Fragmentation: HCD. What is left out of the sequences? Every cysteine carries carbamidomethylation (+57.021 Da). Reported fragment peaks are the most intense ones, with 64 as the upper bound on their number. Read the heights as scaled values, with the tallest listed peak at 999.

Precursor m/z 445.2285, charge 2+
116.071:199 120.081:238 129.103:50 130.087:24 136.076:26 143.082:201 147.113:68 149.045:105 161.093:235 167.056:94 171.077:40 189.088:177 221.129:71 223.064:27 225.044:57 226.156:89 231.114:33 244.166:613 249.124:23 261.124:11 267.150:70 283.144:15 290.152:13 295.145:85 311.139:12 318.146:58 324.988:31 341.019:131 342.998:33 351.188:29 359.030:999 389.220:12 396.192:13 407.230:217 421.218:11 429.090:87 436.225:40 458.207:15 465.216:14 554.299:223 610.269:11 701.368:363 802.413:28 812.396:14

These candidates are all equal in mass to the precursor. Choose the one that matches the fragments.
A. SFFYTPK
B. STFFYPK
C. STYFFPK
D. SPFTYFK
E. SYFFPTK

B = STFFYPK. The counts of b and y ions that match are 3 for A, 8 for B, 6 for C, 2 for D and 2 for E.

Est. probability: 0.99
Annotation: immonium F = 120.08, y1-H2O = 129.10, y1-NH3 = 130.09, immonium Y = 136.08, y1 = 147.11, a2 = 161.09, b2-H2O = 171.08, b2 = 189.09, int. TF-CO = 221.13, y2-H2O = 226.16, int. TF-H2O = 231.11, y2 = 244.17, int. TF = 249.12, int. YP = 261.12, int. FF-CO = 267.15, int. FY-CO = 283.14, int. FF = 295.15, int. FY = 311.14, b3-H2O = 318.15, y5++ = 351.19, y3-H2O = 389.22, int. TFF = 396.19, y3 = 407.23, prec-H2O++ = 436.23, int. FFY = 458.21, b4-H2O = 465.22, y4 = 554.30, y5 = 701.37, y6 = 802.41